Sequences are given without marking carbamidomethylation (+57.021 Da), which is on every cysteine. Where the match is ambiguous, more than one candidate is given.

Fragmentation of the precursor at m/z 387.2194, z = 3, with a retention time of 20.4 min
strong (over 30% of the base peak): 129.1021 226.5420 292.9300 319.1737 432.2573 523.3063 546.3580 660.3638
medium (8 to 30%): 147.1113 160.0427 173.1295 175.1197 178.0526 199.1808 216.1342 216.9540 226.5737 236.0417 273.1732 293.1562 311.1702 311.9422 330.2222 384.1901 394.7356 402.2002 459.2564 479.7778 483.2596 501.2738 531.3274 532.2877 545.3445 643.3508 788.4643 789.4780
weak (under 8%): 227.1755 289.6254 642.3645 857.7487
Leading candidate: KGDTVQVISGR - high, 99%
Formula: C48H86N16O17 | Mass error: +0.6 ppm | Matched intensity: 20% | Bonds covered: 6 of 10 | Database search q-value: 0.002 | Observed mass: 1158.636 Da
Assigned peaks: 175.1197 y1 | 319.1737 y3 | 384.1901 b4-H2O | 402.2002 b4 | 432.2573 y4 | 483.2596 b5-H2O | 501.2738 b5 | 531.3274 y5 | 642.3645 y6-NH3

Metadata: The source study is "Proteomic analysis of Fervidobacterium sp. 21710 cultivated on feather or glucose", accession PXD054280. The sample: organism: Fervidobacterium sp; strain: DSM 21710; genome: CP126500. The protease here was trypsin. The data come from Orbitrap Exploris 480.